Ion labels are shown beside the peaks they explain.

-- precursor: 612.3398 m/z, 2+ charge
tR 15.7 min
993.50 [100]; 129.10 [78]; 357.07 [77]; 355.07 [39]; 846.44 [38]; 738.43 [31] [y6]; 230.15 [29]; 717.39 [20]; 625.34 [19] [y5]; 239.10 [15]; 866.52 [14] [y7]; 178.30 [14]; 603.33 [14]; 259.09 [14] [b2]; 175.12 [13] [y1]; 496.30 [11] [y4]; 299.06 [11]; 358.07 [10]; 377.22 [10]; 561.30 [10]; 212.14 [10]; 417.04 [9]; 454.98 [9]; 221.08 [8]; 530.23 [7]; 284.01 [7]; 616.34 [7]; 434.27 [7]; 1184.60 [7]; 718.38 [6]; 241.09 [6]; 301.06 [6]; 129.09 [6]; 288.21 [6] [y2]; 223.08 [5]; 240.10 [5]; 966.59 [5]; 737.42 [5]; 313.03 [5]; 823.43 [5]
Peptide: EEVKLEAHIR
How sure: 99%
Mods: none
Molecular formula: C53H90N16O17
Share of listed intensity explained: 15%
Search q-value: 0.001
Neutral mass: 1222.665 Da
Likely interfering peptide: TKFETEQALR [z=2] - b2 (230.15), b3 (377.22), y6 (717.39), y7 (846.44), y8 (993.50)

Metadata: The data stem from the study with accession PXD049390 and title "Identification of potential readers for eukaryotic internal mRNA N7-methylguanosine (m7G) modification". Sampled organism(s): Homo sapiens. The sample: strain: HepG2; material: cell lysate; extract: biotinylated RNA probe streptavidin pull-down; fraction: gel band 03. Digestion: trypsin. Measured on Orbitrap Fusion Lumos.